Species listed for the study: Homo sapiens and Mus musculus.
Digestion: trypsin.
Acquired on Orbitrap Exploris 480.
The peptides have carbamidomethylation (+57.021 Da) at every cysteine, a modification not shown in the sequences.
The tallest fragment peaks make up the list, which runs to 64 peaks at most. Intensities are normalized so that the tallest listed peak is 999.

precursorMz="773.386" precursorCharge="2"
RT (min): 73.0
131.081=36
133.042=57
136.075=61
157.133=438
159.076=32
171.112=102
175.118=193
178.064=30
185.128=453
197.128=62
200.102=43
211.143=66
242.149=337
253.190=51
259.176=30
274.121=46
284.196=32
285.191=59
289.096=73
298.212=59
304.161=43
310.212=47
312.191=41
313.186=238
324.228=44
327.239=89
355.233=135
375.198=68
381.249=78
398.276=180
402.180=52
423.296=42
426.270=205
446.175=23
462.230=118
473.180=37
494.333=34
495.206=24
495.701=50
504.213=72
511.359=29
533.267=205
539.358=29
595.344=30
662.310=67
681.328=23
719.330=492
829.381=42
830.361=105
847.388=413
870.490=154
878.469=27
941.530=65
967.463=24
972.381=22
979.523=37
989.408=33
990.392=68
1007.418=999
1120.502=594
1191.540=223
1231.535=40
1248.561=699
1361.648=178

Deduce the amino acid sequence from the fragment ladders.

Since the precursor at m/z 773.386 has charge 2+, its neutral mass is 1544.757 Da.

For the y series, read from the C-terminus and start from water plus a proton (19.018):
y1 175.118: +156.100 = R
y2 304.161: +129.043 = E
y3 375.198: +71.037 = A
y4 462.230: +87.032 = S
y5 533.267: +71.037 = A
y6 662.310: +129.043 = E
y7 719.330: +57.020 = G
y8 847.388: +128.058 = Q
y9 1007.418: +160.030 = C(+57.02)
y10 1120.502: +113.084 = L/I
y11 1191.540: +71.038 = A
y12 1248.561: +57.021 = G
y13 1361.648: +113.087 = L/I
Spacing between the final y ion and MH+: 184.12 = perhaps A + L/I (order unknown)

Reading from the N-terminal end, the b series starts at a proton (1.007):
b2 185.128: +184.121 = perhaps A + L/I (order unknown)
b3 298.212: +113.084 = L/I
b4 355.233: +57.021 = G
b5 426.270: +71.037 = A
b6 539.358: +113.088 = L/I

These singly charged ions give only part of the sequence: [184.121]LGALCQGEASAER. Each L may be isoleucine.

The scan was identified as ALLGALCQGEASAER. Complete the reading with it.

184.121 = AL (calculated 184.121)
Calculated mass 1544.762 Da; observed 1544.757 Da.

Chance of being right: 0.99
Peak identities:
- int. AS-CO, 131.08
- imm. C(cam), 133.04
- a2, 157.13
- int. AS, 159.08
- int. LG, 171.11
- y1, 175.12
- b2, 185.13
- int. LGA, 242.15
- int. LC, 274.12
- int. LLG, 284.20
- int. CQ, 289.10
- b3, 298.21
- y2, 304.16
- a4, 327.24
- b4, 355.23
- y3, 375.20
- a5, 398.28
- int. LCQ, 402.18
- b5, 426.27
- y4, 462.23
- y9-H2O 2+, 495.21
- y9-NH3 2+, 495.70
- y9 2+, 504.21
- a6, 511.36
- y5, 533.27
- b6, 539.36
- y6, 662.31
- y13 2+, 681.33
- y7, 719.33
- y8-H2O, 829.38
- y8-NH3, 830.36
- y8, 847.39
- y9-H2O, 989.41
- y9-NH3, 990.39
- y9, 1007.42
- y10, 1120.50
- y11, 1191.54
- y12-NH3, 1231.54
- y12, 1248.56
- y13, 1361.65